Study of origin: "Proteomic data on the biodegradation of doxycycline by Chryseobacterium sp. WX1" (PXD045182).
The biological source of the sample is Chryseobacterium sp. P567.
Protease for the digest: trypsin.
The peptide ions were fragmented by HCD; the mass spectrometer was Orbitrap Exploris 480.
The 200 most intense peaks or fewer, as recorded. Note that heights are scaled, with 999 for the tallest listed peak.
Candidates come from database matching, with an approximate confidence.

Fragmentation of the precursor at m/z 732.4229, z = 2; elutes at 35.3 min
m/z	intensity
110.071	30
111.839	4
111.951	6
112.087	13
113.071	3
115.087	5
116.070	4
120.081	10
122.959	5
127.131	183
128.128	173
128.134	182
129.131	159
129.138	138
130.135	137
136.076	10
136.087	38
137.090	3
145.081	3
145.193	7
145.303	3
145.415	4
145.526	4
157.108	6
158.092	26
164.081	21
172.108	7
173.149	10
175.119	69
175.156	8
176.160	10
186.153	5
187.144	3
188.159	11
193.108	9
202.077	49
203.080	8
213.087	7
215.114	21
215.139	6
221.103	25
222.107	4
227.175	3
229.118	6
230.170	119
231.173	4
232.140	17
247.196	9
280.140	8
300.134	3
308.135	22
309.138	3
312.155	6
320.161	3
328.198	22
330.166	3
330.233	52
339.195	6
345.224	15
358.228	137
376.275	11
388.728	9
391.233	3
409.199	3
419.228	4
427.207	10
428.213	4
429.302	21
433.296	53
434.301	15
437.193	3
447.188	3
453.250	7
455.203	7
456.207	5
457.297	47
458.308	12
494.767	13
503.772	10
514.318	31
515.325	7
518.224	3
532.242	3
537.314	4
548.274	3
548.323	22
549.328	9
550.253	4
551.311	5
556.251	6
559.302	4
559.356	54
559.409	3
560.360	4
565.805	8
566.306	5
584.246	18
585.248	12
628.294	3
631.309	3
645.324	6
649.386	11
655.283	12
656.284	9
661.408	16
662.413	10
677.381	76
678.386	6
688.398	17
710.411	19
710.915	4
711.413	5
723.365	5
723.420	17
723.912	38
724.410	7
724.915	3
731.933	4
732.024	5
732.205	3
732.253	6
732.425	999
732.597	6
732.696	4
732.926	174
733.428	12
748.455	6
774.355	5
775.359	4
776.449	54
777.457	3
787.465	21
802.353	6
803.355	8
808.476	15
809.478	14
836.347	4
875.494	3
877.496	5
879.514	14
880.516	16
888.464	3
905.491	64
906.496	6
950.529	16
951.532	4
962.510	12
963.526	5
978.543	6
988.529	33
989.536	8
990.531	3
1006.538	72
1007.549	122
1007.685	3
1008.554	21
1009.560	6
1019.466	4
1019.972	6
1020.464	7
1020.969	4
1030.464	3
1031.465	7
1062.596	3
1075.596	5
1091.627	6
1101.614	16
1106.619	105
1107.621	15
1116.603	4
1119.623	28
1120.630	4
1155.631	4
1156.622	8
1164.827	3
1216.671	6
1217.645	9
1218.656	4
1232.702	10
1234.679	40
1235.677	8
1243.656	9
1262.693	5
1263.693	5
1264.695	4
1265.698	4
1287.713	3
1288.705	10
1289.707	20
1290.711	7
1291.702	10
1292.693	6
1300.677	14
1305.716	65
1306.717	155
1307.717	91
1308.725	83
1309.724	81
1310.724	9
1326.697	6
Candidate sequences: {"(+229.16)-QVGYVETILGR": "very high"}
Monoisotopic mass: 1462.8347 Da; Precursor error: -2.3 ppm; Matched intensity: 70%; Bonds covered: 10 of 10; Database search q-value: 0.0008; Protein match: DNA polymerase I (polA, A0A411DN72); Measured neutral mass: 1462.831 Da
Assigned peaks: 732.425 precursor^2+, 127.131 reporter ion, 128.134 reporter ion, 732.926 precursor^2+ isotope, 128.128 reporter ion, 129.131 reporter ion, 129.138 reporter ion, 130.135 reporter ion, 358.228 b1, 1007.549 y9, 230.170 intact tag, 1106.619 y10, 677.381 b4, 1006.538 b7, 175.119 y1, 905.491 b6, 559.356 y5, 776.449 b5, 330.233 a1, 457.297 b2, 723.912 precursor-17^2+, 988.529 b7-18, 514.318 b3, 1119.623 b8, 158.092 y1-17, 328.198 y3-17, 1008.554 y9 isotope, 429.302 a2, 787.465 y7, 215.114 y2-17, 688.398 y6, 723.420 precursor-18^2+, 232.140 y2, 950.529 y8, 1101.614 b8-18, 1107.621 y10 isotope, 345.224 y3, 112.087 imm. R-17, 733.428 precursor^2+ 2nd isotope, 458.308 y4, 649.386 a4, 1232.702 b9, 136.076 imm. Y, 989.536 b7-18 isotope, 724.410 precursor-17^2+ isotope, 515.325 b3 isotope, 906.496 b6 isotope, 229.118 internal VE, 215.139 internal TI, 312.155 internal VET-18, 157.108 y1-18, 978.543 a7, 678.386 b4 isotope, 1009.560 y9 2nd isotope, 1091.627 a8, 748.455 a5, 877.496 a6, 1120.630 b8 isotope, 560.360 y5 isotope, 419.228 internal VGYV, 231.173 intact tag isotope, 951.532 y8 isotope, 990.531 b7-18 2nd isotope, 320.161 internal VGY, 330.166 internal VET, 777.457 b5 isotope, 724.915 precursor-17^2+ 2nd isotope, 187.144 internal TI-28, 888.464 b6-17, 227.175 internal IL